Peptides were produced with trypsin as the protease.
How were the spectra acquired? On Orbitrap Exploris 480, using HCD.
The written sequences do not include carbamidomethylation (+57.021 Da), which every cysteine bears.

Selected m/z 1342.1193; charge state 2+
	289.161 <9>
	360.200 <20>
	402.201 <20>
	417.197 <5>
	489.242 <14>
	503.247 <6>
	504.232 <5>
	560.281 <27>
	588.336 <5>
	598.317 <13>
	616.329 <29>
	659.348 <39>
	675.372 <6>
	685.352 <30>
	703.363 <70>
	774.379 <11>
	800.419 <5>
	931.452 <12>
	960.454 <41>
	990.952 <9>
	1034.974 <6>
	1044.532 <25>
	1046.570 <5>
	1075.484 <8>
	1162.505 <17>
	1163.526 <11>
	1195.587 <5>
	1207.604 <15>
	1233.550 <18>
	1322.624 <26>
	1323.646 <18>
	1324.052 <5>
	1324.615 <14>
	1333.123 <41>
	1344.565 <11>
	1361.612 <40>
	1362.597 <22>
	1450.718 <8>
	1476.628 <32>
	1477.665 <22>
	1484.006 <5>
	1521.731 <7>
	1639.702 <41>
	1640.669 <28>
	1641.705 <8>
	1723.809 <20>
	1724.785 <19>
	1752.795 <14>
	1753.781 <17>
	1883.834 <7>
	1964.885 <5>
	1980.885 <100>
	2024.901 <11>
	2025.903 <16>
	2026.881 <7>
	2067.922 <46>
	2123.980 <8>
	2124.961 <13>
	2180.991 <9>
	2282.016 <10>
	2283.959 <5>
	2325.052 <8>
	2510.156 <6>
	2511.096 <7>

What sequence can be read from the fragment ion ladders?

Precursor neutral mass is 2682.224 Da (m/z 1342.1193, charge state 2+).

We read the y series from the C-terminus, starting from water plus a proton (19.018):
y2 289.161: +270.143 = a gap that may be N + R (this step gives no order)
y3 360.200: +71.039 = A
y4 489.242: +129.042 = E
y5 560.281: +71.039 = A
y6 659.348: +99.067 = V
y7 774.379: +115.031 = D
y8 960.454: +186.075 = W
y9 1075.484: +115.030 = D
y10 1162.505: +87.021 = S
y11 1233.550: +71.045 = A
y12 1361.612: +128.062 = Q
y13 1476.628: +115.016 = D
y14 1639.702: +163.074 = Y
y15 1752.795: +113.093 = L/I
y16 1883.834: +131.039 = M
y17 1980.885: +97.051 = P
y18 2067.922: +87.037 = S
y19 2180.991: +113.069 = L/I
Going from the last y ion to the whole peptide (MH+): 502.24 = an unread stretch

Take a proton (1.007) as the start and read the b series from the N-terminus:
b(n) 402.201: +401.194 = an unread stretch
b(n) 503.247: +101.046 = T
b(n) 616.329: +113.082 = L/I
b(n) 703.363: +87.034 = S
b(n) 800.419: +97.056 = P
b(n) 931.452: +131.033 = M
b(n) 1044.532: +113.080 = L/I
b(n) 1207.604: +163.072 = Y
b(n) 1322.624: +115.020 = D
b(n) 1521.731: +199.107 = a gap that may be A + Q (this step gives no order)
b(n) 1723.809: +202.078 = a gap that may be A + M, or D + S, or T + T (this step gives no order)
b(n) 2024.901: +301.092 = a gap that may be D + W (this step gives no order)
b(n) 2123.980: +99.079 = V

From these steps alone: {401.194}TLSPMLYDQASDWDVAEA{270.143}. Read L as L or I.

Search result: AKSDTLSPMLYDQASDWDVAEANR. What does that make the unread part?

AKSD weighs 401.191, for the gap of 401.194.
NR weighs 270.144, for the gap of 270.143.
Total: 2682.223 Da calculated, 2682.224 Da from the precursor.

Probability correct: 99%
What each peak is: {"289.161": "y2", "360.200": "y3", "402.201": "b4", "417.197": "SDTL internal", "489.242": "y4", "503.247": "b5", "560.281": "y5", "588.336": "a6", "598.317": "b6-H2O", "616.329": "b6", "659.348": "y6", "675.372": "a7", "685.352": "b7-H2O", "703.363": "b7", "774.379": "y7", "800.419": "b8", "931.452": "b9", "960.454": "y8", "990.952": "y17²⁺", "1044.532": "b10", "1075.484": "y9", "1162.505": "y10", "1207.604": "b11", "1233.550": "y11", "1322.624": "b12", "1333.123": "precursor-H2O²⁺", "1344.565": "y12-NH3", "1361.612": "y12", "1476.628": "y13", "1521.731": "b14", "1639.702": "y14", "1723.809": "b16", "1752.795": "y15", "1883.834": "y16", "1980.885": "y17", "2024.901": "b18", "2025.903": "b18 M+1", "2067.922": "y18", "2123.980": "b19", "2180.991": "y19", "2282.016": "y20"}